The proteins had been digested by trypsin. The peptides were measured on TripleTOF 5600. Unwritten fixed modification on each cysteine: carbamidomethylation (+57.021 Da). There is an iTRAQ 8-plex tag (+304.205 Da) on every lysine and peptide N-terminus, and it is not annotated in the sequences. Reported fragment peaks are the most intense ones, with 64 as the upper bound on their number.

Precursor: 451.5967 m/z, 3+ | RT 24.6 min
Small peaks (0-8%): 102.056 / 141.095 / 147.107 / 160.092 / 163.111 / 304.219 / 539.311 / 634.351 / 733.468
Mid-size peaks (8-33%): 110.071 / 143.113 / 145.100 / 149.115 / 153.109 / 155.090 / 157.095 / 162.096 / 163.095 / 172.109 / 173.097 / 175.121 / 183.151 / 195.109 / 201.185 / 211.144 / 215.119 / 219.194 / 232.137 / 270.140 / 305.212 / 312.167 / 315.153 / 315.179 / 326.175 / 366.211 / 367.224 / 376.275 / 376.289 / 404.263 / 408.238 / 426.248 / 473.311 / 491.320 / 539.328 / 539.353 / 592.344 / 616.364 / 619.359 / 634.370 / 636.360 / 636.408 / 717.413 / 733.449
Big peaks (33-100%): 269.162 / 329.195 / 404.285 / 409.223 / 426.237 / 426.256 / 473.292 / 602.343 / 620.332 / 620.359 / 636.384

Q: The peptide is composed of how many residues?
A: The peptide is 10 residues long.

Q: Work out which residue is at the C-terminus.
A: R, that is, arginine.

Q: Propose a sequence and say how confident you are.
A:
1. VSEPPLPPGR: firm, 99%

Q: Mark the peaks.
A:
| m/z | ion |
|---|---|
| 636.384 | y6 |
| 620.359 | b3 |
| 404.285 | b1 |
| 409.223 | y4-17 |
| 329.195 | y3 |
| 602.343 | b3-18 |
| 312.167 | y3-17 |
| 175.121 | y1 |
| 539.328 | y5 |
| 183.151 | PL-28 internal |
| 491.320 | b2 |
| 305.212 | tag ion |
| 473.311 | b2-18 |
| 376.289 | a1 |
| 733.449 | y7 |
| 211.144 | PL internal |
| 426.248 | y4 |
| 367.224 | y7^2 |
| 619.359 | y6-17 |
| 717.413 | b4 |
| 408.238 | y4-18 |
| 232.137 | y2 |
| 215.119 | y2-17 |
| 102.056 | imm. E |

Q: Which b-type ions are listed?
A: b1, b2, b3 and b4.

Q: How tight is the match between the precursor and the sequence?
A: Error -6.2 ppm vs. calculated m/z 451.5995.